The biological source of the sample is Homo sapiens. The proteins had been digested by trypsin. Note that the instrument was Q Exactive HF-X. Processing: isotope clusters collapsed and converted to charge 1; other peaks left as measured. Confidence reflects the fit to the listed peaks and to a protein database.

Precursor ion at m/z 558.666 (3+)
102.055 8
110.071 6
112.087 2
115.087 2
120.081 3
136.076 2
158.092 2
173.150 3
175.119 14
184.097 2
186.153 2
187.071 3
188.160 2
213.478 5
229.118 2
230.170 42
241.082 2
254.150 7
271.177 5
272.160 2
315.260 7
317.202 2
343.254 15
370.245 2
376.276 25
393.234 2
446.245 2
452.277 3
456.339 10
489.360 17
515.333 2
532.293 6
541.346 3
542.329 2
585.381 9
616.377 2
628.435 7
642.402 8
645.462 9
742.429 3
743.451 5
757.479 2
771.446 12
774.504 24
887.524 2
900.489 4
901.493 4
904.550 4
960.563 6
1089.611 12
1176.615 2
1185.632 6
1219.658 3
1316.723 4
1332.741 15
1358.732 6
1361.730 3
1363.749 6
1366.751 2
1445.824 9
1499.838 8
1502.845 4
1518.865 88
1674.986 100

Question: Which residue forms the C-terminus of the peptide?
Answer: Residue: lysine (K).

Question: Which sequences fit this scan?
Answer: [+229.1629]-LLEGEEERLK[+229.1629]
Certainty: 0.99

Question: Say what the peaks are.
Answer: 102.06 [immonium E] | 112.09 [immonium R-NH3] | 230.17 [intact tag] | 315.26 [a1] | 343.25 [b1] | 376.28 [y1] | 452.28 [y5++] | 456.34 [b2] | 489.36 [y2] | 585.38 [b3] | 628.44 [y3-NH3] | 642.40 [b4] | 645.46 [y3] | 743.45 [a5] | 757.48 [y4-NH3] | 771.45 [b5] | 774.50 [y4] | 900.49 [b6] | 901.49 [b6 M+1] | 1089.61 [y7] | 1185.63 [b8]

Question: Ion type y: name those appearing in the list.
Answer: y1, y2, y3, y4, y5 and y7.

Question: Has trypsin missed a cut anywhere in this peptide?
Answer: The peptide has 1, after R8.

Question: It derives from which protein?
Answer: Lamin-B1 (LMNB1, P20700), residues 380 to 389; number of other genes with the same peptide: 1.

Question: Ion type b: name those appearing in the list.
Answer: b1, b2, b3, b4, b5, b6 and b8.